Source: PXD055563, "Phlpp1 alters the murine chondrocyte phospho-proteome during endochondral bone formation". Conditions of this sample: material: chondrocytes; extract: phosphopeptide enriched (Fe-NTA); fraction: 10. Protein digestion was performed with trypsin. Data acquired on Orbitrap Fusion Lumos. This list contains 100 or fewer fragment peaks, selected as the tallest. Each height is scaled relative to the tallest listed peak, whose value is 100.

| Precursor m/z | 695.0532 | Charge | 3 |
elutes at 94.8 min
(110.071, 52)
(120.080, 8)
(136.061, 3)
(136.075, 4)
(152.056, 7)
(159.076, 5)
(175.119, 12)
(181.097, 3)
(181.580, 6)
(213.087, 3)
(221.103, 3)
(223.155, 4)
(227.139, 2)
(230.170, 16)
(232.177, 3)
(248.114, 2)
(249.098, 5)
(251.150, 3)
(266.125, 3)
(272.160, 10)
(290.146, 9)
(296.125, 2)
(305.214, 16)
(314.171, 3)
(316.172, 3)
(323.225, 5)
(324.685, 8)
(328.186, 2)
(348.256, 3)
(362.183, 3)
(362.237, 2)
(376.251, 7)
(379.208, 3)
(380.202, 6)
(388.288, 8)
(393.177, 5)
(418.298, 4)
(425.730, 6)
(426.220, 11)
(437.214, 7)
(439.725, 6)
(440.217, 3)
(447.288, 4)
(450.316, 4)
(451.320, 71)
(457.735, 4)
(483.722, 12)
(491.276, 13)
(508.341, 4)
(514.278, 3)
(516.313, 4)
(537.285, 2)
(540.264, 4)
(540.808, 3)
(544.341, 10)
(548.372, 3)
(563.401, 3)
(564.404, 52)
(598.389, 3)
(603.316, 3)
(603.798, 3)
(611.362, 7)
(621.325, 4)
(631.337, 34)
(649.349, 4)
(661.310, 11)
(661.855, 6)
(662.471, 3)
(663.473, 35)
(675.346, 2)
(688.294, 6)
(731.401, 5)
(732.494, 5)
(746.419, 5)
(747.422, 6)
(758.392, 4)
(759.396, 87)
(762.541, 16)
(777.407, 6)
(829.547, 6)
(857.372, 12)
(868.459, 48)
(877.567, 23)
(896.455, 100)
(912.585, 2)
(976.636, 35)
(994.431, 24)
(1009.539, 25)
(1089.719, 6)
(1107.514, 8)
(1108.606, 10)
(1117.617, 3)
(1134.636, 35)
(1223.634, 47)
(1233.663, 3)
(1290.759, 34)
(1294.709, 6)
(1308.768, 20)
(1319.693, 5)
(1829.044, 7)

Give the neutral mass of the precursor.
Result 2082.138 Da; calc: (m/z − 1.00728) × 3.

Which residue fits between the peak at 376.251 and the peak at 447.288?
The interval measures 71.037 and matches alanine (A), residue mass 71.037.

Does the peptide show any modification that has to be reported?
Yes, it is modified: a TMTpro tag on the N-terminus, phosphorylation on S3 and a TMTpro tag on K13.

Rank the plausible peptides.
- [+304.2071]-AAS[+79.9663]DQHIVDVVLK[+304.2071] - 0.99

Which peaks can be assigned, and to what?
451.320 [y1 +K[+304.2071]] | 564.404 [y2 +L] | 663.473 [y3 +V] | 762.541 [y4 +V] | 877.567 [y5 +D] | 976.636 [y6 +V] | 1089.719 [y7 +I] | 376.251 [b1 +[+304.2071]-A] | 447.288 [b2 +A] | 857.372 [b5 +S[+79.9663]DQ] | 994.431 [b6 +H] | 1107.514 [b7 +I] | 603.798 [b8^2 +V] | 661.310 [b9^2 +D] | 516.313 [b3-H3PO4] | 631.337 [b4-H3PO4] | 759.396 [b5-H3PO4] | 896.455 [b6-H3PO4] | 1009.539 [b7-H3PO4] | 1108.606 [b8-H3PO4] | 1223.634 [b9-H3PO4] | 661.855 [b10-H3PO4^2] | 348.256 [a1] | 223.155 [int(HI-CO)] | 251.150 [int(HI)] | 266.125 [int(QH)] | 314.171 [int(VDV)] | 328.186 [int(IVD)] | 379.208 [int(QHI)] | 110.071 [imm. H] | 305.214 [cleaved tag]

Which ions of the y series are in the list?
y1, y2, y3, y4, y5, y6 and y7.

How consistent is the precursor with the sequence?
The calculated m/z is 695.0530, so the error is +0.3 ppm.

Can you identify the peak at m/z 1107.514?
The peak at m/z 1107.514 belongs to b7, i.e. the first 7 residues (AASDQHI), charge 1+.

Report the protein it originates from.
Collagen alpha-2(IX) chain (Col9a2, Q07643), residues 518 to 530.